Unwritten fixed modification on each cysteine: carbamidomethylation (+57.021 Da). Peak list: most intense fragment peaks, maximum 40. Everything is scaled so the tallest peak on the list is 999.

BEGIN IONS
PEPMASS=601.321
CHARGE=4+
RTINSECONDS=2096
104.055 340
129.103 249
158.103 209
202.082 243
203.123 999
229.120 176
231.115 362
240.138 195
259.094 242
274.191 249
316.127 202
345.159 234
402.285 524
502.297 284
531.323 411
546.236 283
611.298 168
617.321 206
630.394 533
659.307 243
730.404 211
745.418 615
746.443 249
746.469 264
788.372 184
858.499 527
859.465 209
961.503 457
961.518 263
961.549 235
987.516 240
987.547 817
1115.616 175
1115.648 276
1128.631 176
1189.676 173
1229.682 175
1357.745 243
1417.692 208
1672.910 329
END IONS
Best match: MVNSNLASVEELKEIDVEVRK
Estimated confidence: 0.99
Next best: none
Elemental formula: C102H176N28O36S; Theoretical neutral mass: 2401.2523 Da; Protein: Pyruvate dehydrogenase E1 component subunit alpha, somatic form, mitochondrial (Pdha1, P35486); Protein positions: 324-344; Measured neutral mass: 2401.255 Da; Order not fixed by the main ion series: M1-V2, S4-N5, S8-E10, E11-L12, V19-K21
Labelled peaks:
M immonium	104.06
y1-H2O+	129.10
internal-NS	202.08
a2+	203.12
internal-VE	229.12
b2+	231.12
internal-EE	259.09
internal-NSN	316.13
b3+	345.16
y3+	402.29
y4+	531.32
b5+	546.24
y5+	630.39
b6+	659.31
y6+	745.42
y7+	858.50
y8+	987.55
y9+	1115.65
y11+	1357.75
y14+	1672.91

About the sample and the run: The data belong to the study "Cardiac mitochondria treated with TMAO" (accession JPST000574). In terms of species, the sample is from Mus musculus. Sample conditions: run type: fraction series; material: cardiac mitochondria; extract: SDS-PAGE in-gel tryptic digest. The peptides come from proteins digested with trypsin. The instrument used was TripleTOF 5600.